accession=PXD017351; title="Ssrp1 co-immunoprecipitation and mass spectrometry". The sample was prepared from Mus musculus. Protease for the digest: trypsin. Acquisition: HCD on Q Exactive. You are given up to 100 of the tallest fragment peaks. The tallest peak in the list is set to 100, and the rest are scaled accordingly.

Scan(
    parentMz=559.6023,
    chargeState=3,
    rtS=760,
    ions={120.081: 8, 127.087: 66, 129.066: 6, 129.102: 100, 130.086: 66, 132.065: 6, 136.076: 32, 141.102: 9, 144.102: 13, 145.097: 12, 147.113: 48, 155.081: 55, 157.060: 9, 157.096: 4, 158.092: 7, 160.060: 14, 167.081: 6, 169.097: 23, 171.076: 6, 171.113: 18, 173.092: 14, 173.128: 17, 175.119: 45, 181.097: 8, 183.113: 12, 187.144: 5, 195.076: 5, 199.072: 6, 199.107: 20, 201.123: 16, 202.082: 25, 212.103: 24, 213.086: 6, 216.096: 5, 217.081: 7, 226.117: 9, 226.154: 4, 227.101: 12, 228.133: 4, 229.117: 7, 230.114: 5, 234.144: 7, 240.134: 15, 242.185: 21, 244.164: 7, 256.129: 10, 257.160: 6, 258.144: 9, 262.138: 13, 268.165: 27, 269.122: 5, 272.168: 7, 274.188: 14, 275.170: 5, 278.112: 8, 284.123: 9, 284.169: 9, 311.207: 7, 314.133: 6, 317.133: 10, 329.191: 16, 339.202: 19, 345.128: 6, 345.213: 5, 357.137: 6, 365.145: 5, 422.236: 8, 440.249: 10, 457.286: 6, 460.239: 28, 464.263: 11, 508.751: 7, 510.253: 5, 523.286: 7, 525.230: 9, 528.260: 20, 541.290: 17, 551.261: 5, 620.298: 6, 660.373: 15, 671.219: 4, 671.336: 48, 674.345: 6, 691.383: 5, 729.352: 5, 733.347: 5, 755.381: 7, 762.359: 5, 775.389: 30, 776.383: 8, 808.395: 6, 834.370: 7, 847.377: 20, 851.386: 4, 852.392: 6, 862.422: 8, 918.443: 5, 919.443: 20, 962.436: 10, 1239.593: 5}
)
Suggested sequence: GPGPEGSSSLHPNPTDK
Match confidence: confident
Alternatives: none
Theoretical neutral mass: 1675.7802 Da | Bond coverage: 8 of 16 | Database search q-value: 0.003 | Species: Mus musculus | Measured neutral mass: 1675.785 Da | Cleavage: one end was not made by the enzyme | Stretches of unproven order: G1-P2, P4-E5, G6-L10, P12-N13, P14-T15
Peak assignments: 129.102 (y1-H2O), 127.087 (a2), 130.086 (y1-NH3), 155.081 (b2), 147.113 (y1), 671.336 (y6), 460.239 (y4), 212.103 (b3), 173.092 (y3-H2O++), 262.138 (y2), 525.230 (int(PNPTD)), 284.123 (int(GPE)), 620.298 (y12++), 808.395 (y7), 314.133 (int(PTD)), 733.347 (y14++), 1239.593 (y12), 851.386 (b10-H2O)